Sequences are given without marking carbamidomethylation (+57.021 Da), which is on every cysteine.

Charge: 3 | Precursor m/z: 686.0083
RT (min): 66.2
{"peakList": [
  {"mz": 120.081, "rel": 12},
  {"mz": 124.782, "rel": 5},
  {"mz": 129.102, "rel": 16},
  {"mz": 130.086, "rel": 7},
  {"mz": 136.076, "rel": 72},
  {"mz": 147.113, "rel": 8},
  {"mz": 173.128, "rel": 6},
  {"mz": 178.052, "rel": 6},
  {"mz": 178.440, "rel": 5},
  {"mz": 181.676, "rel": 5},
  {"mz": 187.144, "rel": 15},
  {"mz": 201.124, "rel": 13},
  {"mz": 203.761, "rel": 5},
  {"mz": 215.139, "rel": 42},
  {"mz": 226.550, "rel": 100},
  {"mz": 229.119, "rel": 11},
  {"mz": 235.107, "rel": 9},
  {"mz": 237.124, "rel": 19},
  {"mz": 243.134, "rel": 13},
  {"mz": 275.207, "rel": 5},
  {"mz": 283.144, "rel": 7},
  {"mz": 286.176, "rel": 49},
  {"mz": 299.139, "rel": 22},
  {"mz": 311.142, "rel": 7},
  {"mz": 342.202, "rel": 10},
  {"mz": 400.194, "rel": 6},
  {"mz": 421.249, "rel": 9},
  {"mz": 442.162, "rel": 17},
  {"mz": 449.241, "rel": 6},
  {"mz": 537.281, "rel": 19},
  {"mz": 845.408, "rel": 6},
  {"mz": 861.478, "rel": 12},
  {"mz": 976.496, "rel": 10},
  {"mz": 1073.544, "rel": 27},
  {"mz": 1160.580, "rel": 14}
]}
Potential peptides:
* YYDLLEVSPDASEADLKK [0.90]
Elemental formula: C92H142N20O33
Precursor error: -0.8 ppm
Explained intensity: 40%
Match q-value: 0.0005
Assignments: 147.113 [y1]; 275.207 [y2]; 861.478 [y8]; 976.496 [y9]; 1073.544 [y10]; 537.281 [y10++]; 1160.580 [y11]; 442.162 [b3]; 129.102 [y1-H2O]; 130.086 [y1-NH3]; 299.139 [a2]; 342.202 [internal-DLL]; 136.076 [Y immonium]

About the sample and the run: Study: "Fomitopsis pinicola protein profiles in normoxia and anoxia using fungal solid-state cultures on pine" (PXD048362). The material is from Fomitopsis pinicola. Enzyme used for proteolysis: trypsin. Spectra were acquired on Orbitrap Exploris 480.